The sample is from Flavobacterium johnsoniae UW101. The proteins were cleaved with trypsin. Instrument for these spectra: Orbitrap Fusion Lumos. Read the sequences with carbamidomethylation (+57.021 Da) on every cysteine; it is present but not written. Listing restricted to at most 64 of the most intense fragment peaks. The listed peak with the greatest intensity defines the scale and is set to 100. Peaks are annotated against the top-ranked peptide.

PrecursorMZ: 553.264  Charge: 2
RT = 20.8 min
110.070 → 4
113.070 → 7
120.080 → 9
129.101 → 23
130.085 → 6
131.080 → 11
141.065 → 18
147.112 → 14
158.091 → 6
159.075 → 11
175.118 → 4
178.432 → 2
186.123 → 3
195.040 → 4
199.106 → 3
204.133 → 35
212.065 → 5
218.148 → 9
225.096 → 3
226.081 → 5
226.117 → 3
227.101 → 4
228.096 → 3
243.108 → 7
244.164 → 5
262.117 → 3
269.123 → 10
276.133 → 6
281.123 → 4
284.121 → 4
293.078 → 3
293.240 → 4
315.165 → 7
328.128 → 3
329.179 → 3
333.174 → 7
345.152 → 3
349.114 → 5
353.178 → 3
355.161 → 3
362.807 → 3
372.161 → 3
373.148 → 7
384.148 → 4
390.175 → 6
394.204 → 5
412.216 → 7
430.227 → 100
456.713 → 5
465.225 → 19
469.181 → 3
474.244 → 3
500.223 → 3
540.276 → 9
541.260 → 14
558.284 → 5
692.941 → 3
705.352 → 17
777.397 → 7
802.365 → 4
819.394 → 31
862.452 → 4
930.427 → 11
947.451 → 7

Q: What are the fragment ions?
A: y(1)+ +K 147.112, y(2)+ +G 204.133, y(3)+ +E 333.174, y(4)+ +P 430.227, y(5)+ +Q 558.284, y(6)+ +F 705.352, y(6)++ 353.178, y(7)+ +N 819.394, y(8)+ +Q 947.451, b(2)+ +GT 159.075, y(1)-H2O+ 129.101, y(1)-NH3+ 130.085, y(2)-H2O+ 186.123, y(3)-H2O+ 315.165, y(4)-H2O+ 412.216, y(5)-H2O+ 540.276, y(5)-NH3+ 541.260, y(7)-NH3+ 802.365, y(8)-NH3+ 930.427, y(8)-H2O++ 465.225, b(2)-H2O+ 141.065, b(3)-H2O+ 269.123, b(4)-NH3+ 384.148, a(2)+ 131.080, internal-PE-CO 199.106, internal-QP 226.117, internal-PE 227.101, internal-QN 243.108, internal-NF 262.117, internal-FQ 276.133, internal-PEG 284.121, internal-QPE 355.161, internal-QNF 390.175, immonium F 120.080

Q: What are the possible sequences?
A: GTQNFQPEGK (confident)

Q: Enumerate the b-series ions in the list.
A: b2.

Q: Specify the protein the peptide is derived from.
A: DUF4038 domain-containing protein (Fjoh_4089, A5FCH7), residues 444 to 453.